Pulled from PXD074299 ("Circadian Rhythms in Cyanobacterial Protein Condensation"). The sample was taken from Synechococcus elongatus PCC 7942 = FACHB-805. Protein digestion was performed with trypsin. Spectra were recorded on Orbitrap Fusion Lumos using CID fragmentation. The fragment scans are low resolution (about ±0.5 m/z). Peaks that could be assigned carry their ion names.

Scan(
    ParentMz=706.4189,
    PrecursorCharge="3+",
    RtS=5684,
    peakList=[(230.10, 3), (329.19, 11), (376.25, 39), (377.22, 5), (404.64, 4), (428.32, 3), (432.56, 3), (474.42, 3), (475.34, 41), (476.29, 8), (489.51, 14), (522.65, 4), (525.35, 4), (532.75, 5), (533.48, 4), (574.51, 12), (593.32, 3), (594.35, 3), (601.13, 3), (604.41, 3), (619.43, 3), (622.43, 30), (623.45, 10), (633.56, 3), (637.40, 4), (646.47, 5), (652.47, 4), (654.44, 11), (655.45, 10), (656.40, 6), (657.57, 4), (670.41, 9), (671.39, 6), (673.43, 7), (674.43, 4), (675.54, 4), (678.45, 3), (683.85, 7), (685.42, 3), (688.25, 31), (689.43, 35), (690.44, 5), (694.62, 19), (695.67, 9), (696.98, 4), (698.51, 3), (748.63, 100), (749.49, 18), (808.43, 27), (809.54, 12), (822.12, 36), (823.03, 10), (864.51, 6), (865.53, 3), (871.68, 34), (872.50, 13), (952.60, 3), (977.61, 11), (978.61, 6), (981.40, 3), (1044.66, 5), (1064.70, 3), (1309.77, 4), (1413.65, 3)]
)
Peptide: unassigned